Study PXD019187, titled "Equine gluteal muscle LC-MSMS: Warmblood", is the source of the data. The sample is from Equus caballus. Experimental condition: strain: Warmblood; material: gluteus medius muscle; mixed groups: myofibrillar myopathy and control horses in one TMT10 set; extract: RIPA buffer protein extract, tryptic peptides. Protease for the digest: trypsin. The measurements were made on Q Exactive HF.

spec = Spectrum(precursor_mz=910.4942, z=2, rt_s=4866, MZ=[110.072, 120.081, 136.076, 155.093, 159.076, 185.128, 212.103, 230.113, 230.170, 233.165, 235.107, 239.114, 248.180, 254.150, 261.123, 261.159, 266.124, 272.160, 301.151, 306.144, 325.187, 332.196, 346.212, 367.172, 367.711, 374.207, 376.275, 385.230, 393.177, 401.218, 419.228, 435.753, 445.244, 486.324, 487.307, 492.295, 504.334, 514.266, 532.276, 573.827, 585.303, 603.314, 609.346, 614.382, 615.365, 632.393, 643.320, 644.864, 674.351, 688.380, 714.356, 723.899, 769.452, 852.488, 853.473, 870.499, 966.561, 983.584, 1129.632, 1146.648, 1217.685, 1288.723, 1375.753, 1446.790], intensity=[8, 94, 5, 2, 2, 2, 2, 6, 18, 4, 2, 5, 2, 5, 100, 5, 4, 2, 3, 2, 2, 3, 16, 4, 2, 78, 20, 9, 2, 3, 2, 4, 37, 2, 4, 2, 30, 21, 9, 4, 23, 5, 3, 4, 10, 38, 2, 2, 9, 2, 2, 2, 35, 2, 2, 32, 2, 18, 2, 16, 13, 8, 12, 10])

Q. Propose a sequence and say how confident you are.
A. (ac)-AFLASAAYLTHQQK(tmt) - firm, 99%

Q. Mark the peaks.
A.
| m/z | ion |
|---|---|
| 261.12 | b2 |
| 120.08 | Imm-F |
| 374.21 | b3 |
| 632.39 | y3 |
| 445.24 | b4 |
| 769.45 | y4 |
| 870.50 | y5 |
| 504.33 | y2 |
| 585.30 | b6-H2O |
| 514.27 | b5-H2O |
| 376.28 | y1 |
| 983.58 | y6 |
| 230.17 | cleaved tag |
| 346.21 | a3 |
| 1146.65 | y7 |
| 1217.69 | y8 |
| 1375.75 | y10 |
| 615.37 | y3-NH3 |
| 1446.79 | y11 |
| 532.28 | b5 |
| 674.35 | b7 |
| 110.07 | Imm-H |
| 1288.72 | y9 |
| 230.11 | internal-ASA |
| 603.31 | b6 |
| 254.15 | internal-LAS-H2O |
| 239.11 | internal-TH |
| 136.08 | Imm-Y |
| 261.16 | internal-FL |
| 233.17 | internal-FL-CO |
| 487.31 | y2-NH3 |
| 266.12 | internal-HQ |
| 614.38 | y3-H2O |
| 367.17 | internal-THQ |
| 573.83 | y7^2 |
| 301.15 | internal-ASAA |
| 609.35 | y8^2 |
| 332.20 | internal-FLA |
| 853.47 | y5-NH3 |
| 159.08 | internal-AS |
| 688.38 | y10^2 |
| 272.16 | internal-LAS |
| 185.13 | internal-LA |
| 212.10 | internal-ASA-H2O |
| 306.14 | internal-AAY |
| 852.49 | y5-H2O |
| 644.86 | y9^2 |
| 966.56 | y6-NH3 |
| 714.36 | b13-NH3^2 |
| 723.90 | y11^2 |
| 393.18 | internal-SAAY |
| 419.23 | internal-FLAS |
| 235.11 | internal-AY |
| 486.32 | y2-H2O |